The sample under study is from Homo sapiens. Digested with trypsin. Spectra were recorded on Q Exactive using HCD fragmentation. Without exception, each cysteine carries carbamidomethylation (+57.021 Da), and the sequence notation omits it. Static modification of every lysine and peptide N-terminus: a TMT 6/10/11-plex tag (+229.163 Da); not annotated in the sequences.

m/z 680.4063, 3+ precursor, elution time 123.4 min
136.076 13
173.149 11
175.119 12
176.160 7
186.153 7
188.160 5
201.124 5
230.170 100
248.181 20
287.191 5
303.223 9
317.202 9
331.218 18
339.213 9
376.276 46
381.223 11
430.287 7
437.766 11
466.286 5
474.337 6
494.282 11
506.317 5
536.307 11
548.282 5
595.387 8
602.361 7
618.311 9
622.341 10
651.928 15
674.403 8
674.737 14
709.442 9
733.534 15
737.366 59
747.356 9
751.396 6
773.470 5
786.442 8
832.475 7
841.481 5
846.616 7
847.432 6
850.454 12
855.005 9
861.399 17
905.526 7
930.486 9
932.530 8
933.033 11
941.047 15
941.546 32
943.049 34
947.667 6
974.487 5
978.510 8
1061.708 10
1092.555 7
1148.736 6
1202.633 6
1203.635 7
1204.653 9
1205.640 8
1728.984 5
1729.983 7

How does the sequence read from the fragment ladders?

Precursor at m/z 680.4063 and 3+, hence neutral mass 2038.197 Da.

y series, read from the C-terminus, beginning at water plus a proton (19.018):
y1 376.276: +357.258 = K(+229.16)
y2 733.534: +357.258 = K(+229.16)
y3 846.616: +113.082 = L/I
y4 947.667: +101.051 = T
y5 1061.708: +114.041 = N
Step from the final y ion to the whole peptide (MH+): 977.50 = an unresolved gap

b series, read from the N-terminus, beginning at a proton (1.007):
b1 331.218: +330.211 = T with the terminal +229.16
b2 494.282: +163.064 = Y
b3 622.341: +128.059 = Q
b4 737.366: +115.025 = D
b5 850.454: +113.088 = L/I
b6 978.510: +128.056 = Q
b7 1092.555: +114.045 = N

Peptide match TYQDIQNTIKK; calc. mass 2038.203 Da. Telling L from I takes more than these masses.

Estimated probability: 99%
Identified fragments:
mz,ion
230.17,cleaved tag
737.37,b4
376.28,y1
331.22,b1
733.53,y2
651.93,y7^2
674.74,parent-17^3
136.08,imm. Y
850.45,b5
494.28,b2
622.34,b3
1061.71,y5
855.01,y10^2
709.44,y8^2
303.22,a1
595.39,y6^2
978.51,b6
674.40,parent-18^3
846.62,y3
832.48,b10^2
1092.56,b7
474.34,y4^2
947.67,y4
466.29,a2
773.47,y9^2